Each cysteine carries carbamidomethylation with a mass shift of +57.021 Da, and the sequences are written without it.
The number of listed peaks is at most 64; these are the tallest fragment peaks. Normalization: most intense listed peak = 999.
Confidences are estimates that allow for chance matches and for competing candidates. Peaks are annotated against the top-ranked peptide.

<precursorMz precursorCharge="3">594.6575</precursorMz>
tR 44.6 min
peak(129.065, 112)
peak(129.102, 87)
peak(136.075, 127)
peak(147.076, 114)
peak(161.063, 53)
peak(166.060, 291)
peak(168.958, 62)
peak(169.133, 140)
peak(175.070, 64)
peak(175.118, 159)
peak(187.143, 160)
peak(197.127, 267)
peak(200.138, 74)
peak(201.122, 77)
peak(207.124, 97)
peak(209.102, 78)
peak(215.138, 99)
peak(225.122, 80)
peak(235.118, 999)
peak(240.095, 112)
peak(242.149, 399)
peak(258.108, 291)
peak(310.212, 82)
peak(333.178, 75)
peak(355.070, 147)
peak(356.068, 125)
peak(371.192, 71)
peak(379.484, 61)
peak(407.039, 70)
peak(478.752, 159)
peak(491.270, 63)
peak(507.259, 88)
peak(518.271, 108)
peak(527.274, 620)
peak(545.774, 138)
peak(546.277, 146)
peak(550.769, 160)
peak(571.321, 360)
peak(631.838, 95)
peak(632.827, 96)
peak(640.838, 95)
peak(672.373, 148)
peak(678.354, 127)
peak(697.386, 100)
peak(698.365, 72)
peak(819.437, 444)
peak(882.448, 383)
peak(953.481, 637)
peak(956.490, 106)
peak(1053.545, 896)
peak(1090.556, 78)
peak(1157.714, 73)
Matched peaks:
175.118	y1+ +R
571.321	y5+
672.373	y6+ +T
819.437	y7+ +F
956.490	y8+ +H
478.752	y8++
1053.545	y9+ +P
527.274	y9++
640.838	y11++ +QV
697.386	y12++ +L
175.070	b2+ +SS
518.271	y9-H2O++
631.838	y11-H2O++
258.108	b3-H2O+
371.192	b4-H2O+
147.076	a2+
Candidate sequences:
1) SSTLLQVPHFTPEAVR - 99%
Elemental formula: C80H128N22O24
Calculated mass: 1780.9472 Da
Precursor mass error: +2.0 ppm
Explained intensity: 39%
Bonds covered: 9 of 15
Species: Toxoplasma gondii

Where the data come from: Organism: Toxoplasma gondii GT1. The proteins were cleaved with trypsin. The instrument was Q Exactive Plus.